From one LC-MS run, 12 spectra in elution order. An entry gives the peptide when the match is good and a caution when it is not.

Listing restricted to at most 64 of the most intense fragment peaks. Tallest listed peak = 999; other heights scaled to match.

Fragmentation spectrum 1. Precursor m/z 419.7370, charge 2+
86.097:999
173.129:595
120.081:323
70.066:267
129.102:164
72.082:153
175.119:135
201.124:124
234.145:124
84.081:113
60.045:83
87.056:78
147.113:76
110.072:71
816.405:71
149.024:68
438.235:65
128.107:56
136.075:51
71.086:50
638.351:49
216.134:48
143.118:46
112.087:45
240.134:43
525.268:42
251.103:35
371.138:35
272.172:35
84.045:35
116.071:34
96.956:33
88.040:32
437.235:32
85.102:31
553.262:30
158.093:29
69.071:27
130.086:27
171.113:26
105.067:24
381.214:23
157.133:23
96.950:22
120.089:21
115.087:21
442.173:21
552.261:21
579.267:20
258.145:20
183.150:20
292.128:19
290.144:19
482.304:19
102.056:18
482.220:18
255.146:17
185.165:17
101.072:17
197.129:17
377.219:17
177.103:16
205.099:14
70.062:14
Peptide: SLLSGFSK
Probability: 0.45
Other possibilities: SILSGFSK (prob. 0.45)
Ion assignments for the leading candidate: 147.113 y_1, 234.145 y_2, 381.214 y_3, 438.235 y_4, 525.268 y_5, 638.351 y_6, 201.124 b_2, 129.102 y_1-18, 130.086 y_1-17, 216.134 y_2-18, 60.045 a_1, 173.129 a_2, 177.103 int GF-28, 205.099 int GF, 240.134 int LSG-18, 258.145 int LSG, 292.128 int SGF, 84.081 Imm-K-17, 86.097 Imm-L/I, 120.081 Imm-F

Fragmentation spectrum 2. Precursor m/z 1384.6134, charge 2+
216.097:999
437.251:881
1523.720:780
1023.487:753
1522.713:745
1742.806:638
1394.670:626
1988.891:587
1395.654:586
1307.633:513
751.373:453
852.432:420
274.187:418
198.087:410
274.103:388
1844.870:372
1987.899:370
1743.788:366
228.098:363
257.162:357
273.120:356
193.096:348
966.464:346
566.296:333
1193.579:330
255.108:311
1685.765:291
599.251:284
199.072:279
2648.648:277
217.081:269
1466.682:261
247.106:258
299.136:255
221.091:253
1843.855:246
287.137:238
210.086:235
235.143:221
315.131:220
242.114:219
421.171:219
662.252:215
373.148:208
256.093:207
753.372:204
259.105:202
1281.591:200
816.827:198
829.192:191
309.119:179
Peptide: TNTDGAGYGSTGYGASGGGIGNTGQEYVR isolated at M+1
Probability: 0.99
Other possibilities: none found
Modified residues: none; Bond coverage: 16 of 28
Ion assignments: 274.187 y_2, 437.251 y_3, 566.296 y_4, 751.373 y_6, 852.432 y_7, 966.464 y_8, 1023.487 y_9, 1193.579 y_11, 1307.633 y_13, 1394.670 y_14, 1522.713 y_16, 1685.765 y_17, 1742.806 y_18, 1843.855 y_19, 1987.899 y_21, 216.097 b_2, 257.162 y_2-17, 198.087 b_2-18, 199.072 b_2-17, 299.136 b_3-18, 599.251 b_7-18, 193.096 int GY-28, 217.081 int TD, 221.091 int GY, 255.108 int GNT-18, 256.093 int TDG-18, 259.105 int SGGG, 273.120 int GNT, 274.103 int TDG, 287.137 int TGQ, 315.131 int GQE, 421.171 int QEY, 1523.720 y_16 13C, 1844.870 y_19 13C, 1988.891 y_21 13C

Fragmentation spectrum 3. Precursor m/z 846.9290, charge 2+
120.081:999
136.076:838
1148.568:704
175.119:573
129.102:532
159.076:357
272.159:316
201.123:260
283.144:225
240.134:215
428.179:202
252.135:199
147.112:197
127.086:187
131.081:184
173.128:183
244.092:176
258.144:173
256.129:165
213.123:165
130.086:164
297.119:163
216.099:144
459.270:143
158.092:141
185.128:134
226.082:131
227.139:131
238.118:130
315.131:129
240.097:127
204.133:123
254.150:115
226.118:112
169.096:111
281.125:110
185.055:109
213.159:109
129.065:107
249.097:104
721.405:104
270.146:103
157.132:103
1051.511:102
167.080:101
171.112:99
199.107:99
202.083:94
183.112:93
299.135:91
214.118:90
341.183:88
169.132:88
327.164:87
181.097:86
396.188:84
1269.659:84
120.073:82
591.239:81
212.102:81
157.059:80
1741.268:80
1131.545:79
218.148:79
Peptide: SALSSVPSNEYVNVAR
Probability: 0.90
Other possibilities: none found
Modified residues: none; Bond coverage: 7 of 15; Cleavage: one end was not made by the enzyme
Ion assignments: 175.119 y_1, 459.270 y_4, 721.405 y_6, 1051.511 y_9, 1148.568 y_10, 159.076 b_2, 272.159 b_3, 158.092 y_1-17, 1131.545 y_10-17, 254.150 b_3-18, 341.183 b_4-18, 131.081 a_2, 281.125 int PSN-18, 299.135 int PSN, 428.179 int PSNE, 591.239 int PSNEY, 136.076 Imm-Y

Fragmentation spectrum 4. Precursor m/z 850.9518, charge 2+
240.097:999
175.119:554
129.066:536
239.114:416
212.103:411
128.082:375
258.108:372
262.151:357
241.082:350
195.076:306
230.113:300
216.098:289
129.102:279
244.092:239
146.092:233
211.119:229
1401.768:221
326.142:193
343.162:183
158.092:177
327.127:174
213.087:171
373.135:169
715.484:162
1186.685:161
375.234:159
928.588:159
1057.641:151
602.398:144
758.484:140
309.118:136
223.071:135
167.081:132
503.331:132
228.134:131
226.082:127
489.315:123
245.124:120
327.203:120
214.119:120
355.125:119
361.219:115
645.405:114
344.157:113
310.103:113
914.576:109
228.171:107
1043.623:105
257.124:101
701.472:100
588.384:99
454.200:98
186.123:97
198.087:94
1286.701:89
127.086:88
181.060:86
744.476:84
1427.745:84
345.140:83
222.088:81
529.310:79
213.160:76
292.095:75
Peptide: unidentified

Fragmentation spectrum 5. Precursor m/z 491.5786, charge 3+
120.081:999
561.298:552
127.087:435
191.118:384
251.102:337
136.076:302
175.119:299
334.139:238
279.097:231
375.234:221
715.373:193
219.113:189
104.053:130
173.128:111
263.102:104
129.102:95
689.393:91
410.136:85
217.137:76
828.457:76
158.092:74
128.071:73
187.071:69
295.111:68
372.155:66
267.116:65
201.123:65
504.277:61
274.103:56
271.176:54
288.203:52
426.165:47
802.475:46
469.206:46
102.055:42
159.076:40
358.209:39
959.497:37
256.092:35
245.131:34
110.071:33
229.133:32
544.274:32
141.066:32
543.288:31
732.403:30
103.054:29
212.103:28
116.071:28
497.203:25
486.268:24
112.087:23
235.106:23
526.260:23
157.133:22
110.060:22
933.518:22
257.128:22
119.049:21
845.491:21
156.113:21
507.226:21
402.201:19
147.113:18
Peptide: AFDYMLK[+43.0058]GESIR
Probability: 0.90
Other possibilities: none found
Modified residues: carbamylation on K7; Bond coverage: 10 of 11
Ion assignments: 175.119 y_1, 288.203 y_2, 375.234 y_3, 504.277 y_4, 561.298 y_5, 732.403 y_6, 845.491 y_7, 219.113 b_2, 334.139 b_3, 497.203 b_4, 158.092 y_1-17, 271.176 y_2-17, 358.209 y_3-17, 486.268 y_4-18, 543.288 y_5-18, 544.274 y_5-17, 715.373 y_6-17, 828.457 y_7-17, 959.497 y_8-17, 191.118 a_2, 469.206 a_4, 159.076 int GE-28, 173.128 int SI-28, 187.071 int GE, 201.123 int SI, 217.137 int ML-28, 235.106 int FD-28, 245.131 int ML, 251.102 int DY-28, 256.092 int GES-18, 263.102 int FD, 267.116 int YM-28, 274.103 int GES, 279.097 int DY, 295.111 int YM, 410.136 int DYM, 426.165 int FDY, 102.055 Imm-E, 104.053 Imm-M, 112.087 Imm-R-17, 120.081 Imm-F, 136.076 Imm-Y

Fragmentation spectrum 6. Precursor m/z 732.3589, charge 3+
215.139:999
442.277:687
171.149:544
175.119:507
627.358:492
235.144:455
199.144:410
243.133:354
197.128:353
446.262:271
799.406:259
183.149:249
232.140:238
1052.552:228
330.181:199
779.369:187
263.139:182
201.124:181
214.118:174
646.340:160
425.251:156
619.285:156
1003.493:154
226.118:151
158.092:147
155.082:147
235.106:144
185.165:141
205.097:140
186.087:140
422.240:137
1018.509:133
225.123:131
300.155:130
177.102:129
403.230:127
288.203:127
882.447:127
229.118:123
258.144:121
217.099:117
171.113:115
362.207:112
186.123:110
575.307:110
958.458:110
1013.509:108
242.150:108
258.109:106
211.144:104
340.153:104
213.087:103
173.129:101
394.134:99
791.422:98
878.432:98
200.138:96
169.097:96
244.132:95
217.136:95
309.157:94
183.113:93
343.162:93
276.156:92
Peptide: ELIGPAM[+15.9949]YFGLM[+57.0215]GDGQPIGR
Probability: 0.15
Other possibilities: [+57.0215]-ELIGPAMYFGLM[+15.9949]GDGQPIGR (prob. 0.10); [+57.0215]-ELIGPAM[+15.9949]YFGLMGDGQPIGR (prob. 0.05)
Ion assignments for the leading candidate: 175.119 y_1, 232.140 y_2, 442.277 y_4, 627.358 y_6, 799.406 y_8, 243.133 b_2, 158.092 y_1-17, 425.251 y_4-17, 225.123 b_2-18, 215.139 a_2, 226.118 int GPA

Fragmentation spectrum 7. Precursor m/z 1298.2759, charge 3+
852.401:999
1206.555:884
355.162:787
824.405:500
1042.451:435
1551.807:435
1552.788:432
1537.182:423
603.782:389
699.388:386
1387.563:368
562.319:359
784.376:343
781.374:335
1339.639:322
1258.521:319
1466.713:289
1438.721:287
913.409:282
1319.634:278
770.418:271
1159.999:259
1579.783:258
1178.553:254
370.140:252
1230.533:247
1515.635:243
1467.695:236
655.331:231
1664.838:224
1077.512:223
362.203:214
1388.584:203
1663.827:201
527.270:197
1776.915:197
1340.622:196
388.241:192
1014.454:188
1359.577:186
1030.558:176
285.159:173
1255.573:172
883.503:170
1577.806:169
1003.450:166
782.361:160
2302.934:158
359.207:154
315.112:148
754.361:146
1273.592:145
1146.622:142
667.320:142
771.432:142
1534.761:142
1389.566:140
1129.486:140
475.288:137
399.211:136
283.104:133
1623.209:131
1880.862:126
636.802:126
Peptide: RGGQQQEEESEEQNEGNSVLSGFNVEFLAHSLNTK isolated at M+1
Probability: 0.95
Other possibilities: none found
Modified residues: none; Bond coverage: 19 of 34
Ion assignments: 362.203 y_3, 475.288 y_4, 562.319 y_5, 699.388 y_6, 770.418 y_7, 883.503 y_8, 1030.558 y_9, 1663.827 y_15, 1776.915 y_16, 399.211 b_4, 527.270 b_5, 655.331 b_6, 784.376 b_7, 913.409 b_8, 1042.451 b_9, 1129.486 b_10, 1258.521 b_11, 1387.563 b_12, 1515.635 b_13, 1014.454 a_9, 1230.533 a_11, 1359.577 a_12, 1664.838 y_15 13C

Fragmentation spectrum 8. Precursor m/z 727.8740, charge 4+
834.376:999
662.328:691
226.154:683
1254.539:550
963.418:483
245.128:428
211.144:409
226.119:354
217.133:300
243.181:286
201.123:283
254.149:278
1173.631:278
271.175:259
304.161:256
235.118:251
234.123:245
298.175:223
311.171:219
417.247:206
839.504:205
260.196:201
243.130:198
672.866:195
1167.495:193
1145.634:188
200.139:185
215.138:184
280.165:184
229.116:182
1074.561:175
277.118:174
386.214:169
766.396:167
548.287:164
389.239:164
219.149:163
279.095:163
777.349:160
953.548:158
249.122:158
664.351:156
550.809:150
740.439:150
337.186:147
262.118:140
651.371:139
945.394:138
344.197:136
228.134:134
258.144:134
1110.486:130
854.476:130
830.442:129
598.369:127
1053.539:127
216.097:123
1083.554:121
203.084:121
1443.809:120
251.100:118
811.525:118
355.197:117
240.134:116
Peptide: K[+86.0368]VGYNPDKIPFVPISGFEGDNMIER
Probability: 0.25
Other possibilities: KVGYNPDK[+86.0368]IPFVPISGFEGDNMIER (prob. 0.15)
Ion assignments for the leading candidate: 304.161 y_2, 417.247 y_3, 548.287 y_4, 662.328 y_5, 777.349 y_6, 834.376 y_7, 963.418 y_8, 1110.486 y_9, 1254.539 y_11, 664.351 b_11-18^2+, 240.134 int ISG-18, 258.144 int ISG, 280.165 int PIS-18, 298.175 int PIS, 344.197 int PFV, 355.197 int PISG

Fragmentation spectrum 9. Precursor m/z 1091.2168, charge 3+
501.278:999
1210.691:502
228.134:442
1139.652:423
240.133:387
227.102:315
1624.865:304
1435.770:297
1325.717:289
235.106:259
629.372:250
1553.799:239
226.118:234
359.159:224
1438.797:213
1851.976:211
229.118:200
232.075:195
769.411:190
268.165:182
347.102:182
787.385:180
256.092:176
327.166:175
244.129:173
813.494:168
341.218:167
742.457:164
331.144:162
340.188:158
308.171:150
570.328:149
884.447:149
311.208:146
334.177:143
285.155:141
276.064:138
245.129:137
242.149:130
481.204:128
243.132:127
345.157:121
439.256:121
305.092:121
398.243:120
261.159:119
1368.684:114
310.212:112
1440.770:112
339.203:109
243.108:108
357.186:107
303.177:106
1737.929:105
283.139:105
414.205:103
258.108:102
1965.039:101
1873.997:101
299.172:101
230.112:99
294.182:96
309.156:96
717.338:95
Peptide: SGVDC[+57.0215]ALSC[+57.0215]GLWLNLADLDAPTQALKPTQR isolated at M+1
Probability: 0.98
Other possibilities: none found
Modified residues: carbamidomethylation on C5 and carbamidomethylation on C9; Bond coverage: 13 of 29
Ion assignments: 303.177 y_2, 501.278 y_4, 629.372 y_5, 742.457 y_6, 813.494 y_7, 1139.652 y_10, 570.328 y_10^2+, 1210.691 y_11, 1325.717 y_12, 1438.797 y_13, 1624.865 y_15, 1851.976 y_17, 244.129 b_3, 359.159 b_4, 398.243 y_7-18^2+, 226.118 b_3-18, 228.134 int LN, 229.118 int DL, 230.112 int TQ, 232.075 int C[+57.0215]A, 276.064 int DC[+57.0215], 299.172 int NLA, 305.092 int SC[+57.0215]G, 309.156 int PTQ-18, 327.166 int PTQ, 331.144 int C[+57.0215]GL, 341.218 int LNL, 345.157 int C[+57.0215]AL, 347.102 int DC[+57.0215]A

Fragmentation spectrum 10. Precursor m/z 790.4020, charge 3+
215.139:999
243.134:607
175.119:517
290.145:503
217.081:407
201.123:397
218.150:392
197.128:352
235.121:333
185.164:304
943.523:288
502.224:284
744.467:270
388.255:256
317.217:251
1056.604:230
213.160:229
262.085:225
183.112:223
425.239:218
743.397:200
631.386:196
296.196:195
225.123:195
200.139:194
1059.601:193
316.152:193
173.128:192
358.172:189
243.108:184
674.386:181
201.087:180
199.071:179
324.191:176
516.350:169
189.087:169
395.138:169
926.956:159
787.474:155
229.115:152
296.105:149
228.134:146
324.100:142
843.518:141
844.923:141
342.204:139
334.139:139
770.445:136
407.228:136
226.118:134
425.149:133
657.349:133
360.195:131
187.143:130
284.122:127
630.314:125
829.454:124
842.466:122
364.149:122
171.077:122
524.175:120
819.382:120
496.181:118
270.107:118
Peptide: none found

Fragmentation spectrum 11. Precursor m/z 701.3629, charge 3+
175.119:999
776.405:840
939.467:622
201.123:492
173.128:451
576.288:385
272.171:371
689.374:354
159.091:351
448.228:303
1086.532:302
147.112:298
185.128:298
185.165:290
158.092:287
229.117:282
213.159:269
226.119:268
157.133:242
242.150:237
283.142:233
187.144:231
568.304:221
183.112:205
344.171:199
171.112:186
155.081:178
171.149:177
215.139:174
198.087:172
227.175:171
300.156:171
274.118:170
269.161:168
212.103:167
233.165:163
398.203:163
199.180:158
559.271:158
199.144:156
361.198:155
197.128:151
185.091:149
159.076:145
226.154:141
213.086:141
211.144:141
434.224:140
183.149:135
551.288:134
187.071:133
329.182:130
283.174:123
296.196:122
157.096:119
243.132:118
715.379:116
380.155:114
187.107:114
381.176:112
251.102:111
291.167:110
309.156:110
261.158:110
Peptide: IGPK[+43.0058]EFTSLFYSLQSWR
Probability: 0.70
Other possibilities: [+43.0058]-IGPKEFTSLFYSLQSWR (prob. 0.15)
Ion assignments for the leading candidate: 175.119 y_1, 361.198 y_2, 448.228 y_3, 576.288 y_4, 689.374 y_5, 776.405 y_6, 939.467 y_7, 1086.532 y_8, 171.112 b_2, 568.304 b_5, 715.379 b_6, 158.092 y_1-17, 344.171 y_2-17, 551.288 b_5-17, 329.182 int SLQ, 398.203 int PK[+43.0058]E, 159.091 Imm-W

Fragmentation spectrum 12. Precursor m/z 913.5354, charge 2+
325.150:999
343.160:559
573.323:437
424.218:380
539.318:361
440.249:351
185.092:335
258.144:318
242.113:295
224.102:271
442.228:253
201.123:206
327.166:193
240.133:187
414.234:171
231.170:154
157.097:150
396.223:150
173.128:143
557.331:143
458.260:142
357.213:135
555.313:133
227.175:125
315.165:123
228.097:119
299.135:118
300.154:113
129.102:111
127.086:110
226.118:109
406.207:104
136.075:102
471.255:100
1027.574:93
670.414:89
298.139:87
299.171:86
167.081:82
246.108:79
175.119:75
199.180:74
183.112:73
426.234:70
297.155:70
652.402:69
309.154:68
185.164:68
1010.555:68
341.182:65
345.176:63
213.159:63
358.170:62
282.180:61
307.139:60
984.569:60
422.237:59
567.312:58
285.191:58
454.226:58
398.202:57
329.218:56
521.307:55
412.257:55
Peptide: SGIVTVIK[+43.0058]DALIPSGTVI
Probability: 0.30
Other possibilities: SGIVTVIK[+43.0058]DALLPSGTVI (prob. 0.10)
Ion assignments for the leading candidate: 231.170 y_2, 573.323 y_6, 258.144 b_3, 357.213 b_4, 458.260 b_5, 557.331 b_6, 670.414 b_7, 1027.574 b_10, 213.159 y_2-18, 555.313 y_6-18, 240.133 b_3-18, 440.249 b_5-18, 539.318 b_6-18, 652.402 b_7-18, 1010.555 b_10-17, 329.218 a_4, 224.102 int PSG-18, 228.097 int SGT-18, 242.113 int PSG, 246.108 int SGT, 300.154 int DAL, 343.160 int PSGT, 345.176 int SGTV, 358.170 int K[+43.0058]DA, 442.228 int PSGTV, 471.255 int IK[+43.0058]DA

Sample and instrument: Peptides were produced with trypsin as the protease. Ion dissociation was performed by HCD.